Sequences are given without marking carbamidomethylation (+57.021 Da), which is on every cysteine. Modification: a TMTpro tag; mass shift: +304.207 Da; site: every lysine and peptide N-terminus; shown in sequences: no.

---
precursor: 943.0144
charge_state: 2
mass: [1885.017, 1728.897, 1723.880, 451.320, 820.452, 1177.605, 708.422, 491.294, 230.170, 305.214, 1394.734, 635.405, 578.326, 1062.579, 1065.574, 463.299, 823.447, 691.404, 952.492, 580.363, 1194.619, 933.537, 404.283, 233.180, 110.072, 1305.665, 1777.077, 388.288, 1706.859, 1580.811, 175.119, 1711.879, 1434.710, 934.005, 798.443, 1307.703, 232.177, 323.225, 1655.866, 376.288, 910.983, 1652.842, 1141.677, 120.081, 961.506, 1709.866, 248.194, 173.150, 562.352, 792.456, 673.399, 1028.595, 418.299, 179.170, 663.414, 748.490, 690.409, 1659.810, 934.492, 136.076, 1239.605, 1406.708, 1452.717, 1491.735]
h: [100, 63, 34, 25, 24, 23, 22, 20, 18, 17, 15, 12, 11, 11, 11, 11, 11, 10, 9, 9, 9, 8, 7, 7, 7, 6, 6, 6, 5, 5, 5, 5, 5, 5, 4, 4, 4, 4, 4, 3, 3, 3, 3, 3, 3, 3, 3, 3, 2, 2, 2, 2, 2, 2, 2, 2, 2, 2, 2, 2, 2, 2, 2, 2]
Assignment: WSLELEDQEK, high, 99%
Modifications: only the fixed ones; Calculated mass: 1884.0126 Da; Precursor error: +0.9 ppm; Cleavages seen: 9 of 9; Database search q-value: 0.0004; From protein: Nuclear pore glycoprotein p62 (NUP62, A0A9F2REL0); Residues: 215-224; Species: Python bivittatus
Identified fragments: [(305.214, "whole tag"), (451.320, "y1"), (463.299, "a1"), (491.294, "b1"), (562.352, "y2-18"), (578.326, "b2"), (580.363, "y2"), (663.414, "a3"), (673.399, "b3-18"), (690.409, "y3-18"), (691.404, "b3"), (708.422, "y3"), (792.456, "a4"), (820.452, "b4"), (823.447, "y4"), (933.537, "b5"), (934.005, "precursor-18^2+"), (934.492, "precursor-17^2+"), (952.492, "y5"), (1062.579, "b6"), (1065.574, "y6"), (1177.605, "b7"), (1194.619, "y7"), (1305.665, "b8"), (1307.703, "y8"), (1394.734, "y9"), (1406.708, "a9"), (1434.710, "b9"), (1885.017, "precursor")]

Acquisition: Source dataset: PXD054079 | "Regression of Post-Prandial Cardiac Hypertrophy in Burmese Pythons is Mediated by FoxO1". The sample derives from Python bivittatus. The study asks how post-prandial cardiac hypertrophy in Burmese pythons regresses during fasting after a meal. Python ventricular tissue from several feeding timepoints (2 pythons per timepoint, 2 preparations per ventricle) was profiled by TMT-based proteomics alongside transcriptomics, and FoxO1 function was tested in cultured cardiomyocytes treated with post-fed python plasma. Conditions of this sample: material: heart ventricle tissue; mixed: pooled feeding timepoints (TMT multiplex). Enzyme used for proteolysis: trypsin. Acquisition was done on Q Exactive HF-X. These are deconvoluted peaks, so an ion of higher charge, the precursor included, can appear at its 1+ m/z.